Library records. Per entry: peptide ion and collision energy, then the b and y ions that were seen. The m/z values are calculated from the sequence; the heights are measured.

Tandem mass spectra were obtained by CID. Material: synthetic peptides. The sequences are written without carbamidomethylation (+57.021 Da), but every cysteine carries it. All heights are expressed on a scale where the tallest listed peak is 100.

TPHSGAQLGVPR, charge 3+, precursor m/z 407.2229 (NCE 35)
214.634 2 y4++
271.176 15 y5++
272.172 20 y2
276.132 1 b6++
335.206 5 y6++
340.162 21 b7++
371.240 13 y3
396.704 43 b8++
425.214 9 b9++
428.262 100 y4
474.749 7 b10++
511.281 4 y10++
541.346 31 y5
551.257 4 b6
679.316 20 b7
849.421 1 b9

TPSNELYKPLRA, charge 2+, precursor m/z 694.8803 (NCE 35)
199.108 1 b2
246.156 6 y2
286.140 10 b3
359.240 2 y3
374.229 2 y6++
400.183 4 b4
430.771 3 y7++
456.293 100 y4
467.237 4 b8++
495.293 21 y8++
515.764 2 b9++
529.225 16 b5
552.314 17 y9++
572.306 14 b10++
584.388 54 y5
595.830 38 y10++
642.309 18 b6
644.356 66 y11++
650.356 41 b11++
747.451 60 y6
805.373 11 b7
860.535 43 y7
933.468 19 b8
989.578 13 y8
1030.520 1 b9
1103.621 14 y9
1143.604 4 b10
1190.653 13 y10

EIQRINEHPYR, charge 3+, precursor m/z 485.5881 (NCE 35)
286.651 16 y4++
435.235 100 y3
510.765 32 b8++
542.786 11 y8++
572.294 11 y4
606.815 37 y9++
883.463 11 b7

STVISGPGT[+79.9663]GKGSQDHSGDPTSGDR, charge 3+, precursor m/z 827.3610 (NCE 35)
288.155 1 b3
401.239 2 b4
488.271 3 b5
514.723 2 y10++
533.252 1 b11++
572.237 2 y11++
632.300 26 y6
642.346 2 b7
669.308 2 b14++
679.782 2 y13++
699.367 7 b8
708.293 5 y14++
726.822 4 b15++
747.327 2 y7
772.340 1 y15++
795.351 100 b16++
800.851 11 y16++
804.348 6 y8
867.378 4 b18++
891.380 4 y9
919.869 4 y18++
924.892 14 b19++
968.395 6 y19++
973.418 2 b20++
996.906 6 y20++
1028.439 2 y10
1040.422 13 y21++
1096.964 4 y22++
1146.498 1 y23++
1153.482 2 b24++

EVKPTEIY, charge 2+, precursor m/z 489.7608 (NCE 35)
182.081 100 y1
229.118 2 b2
295.165 48 y2
342.682 2 b6++
357.213 2 b3
399.224 9 b7++
424.208 2 y3
425.239 5 y7++
622.308 10 y5
684.356 16 b6
750.403 12 y6
797.440 50 b7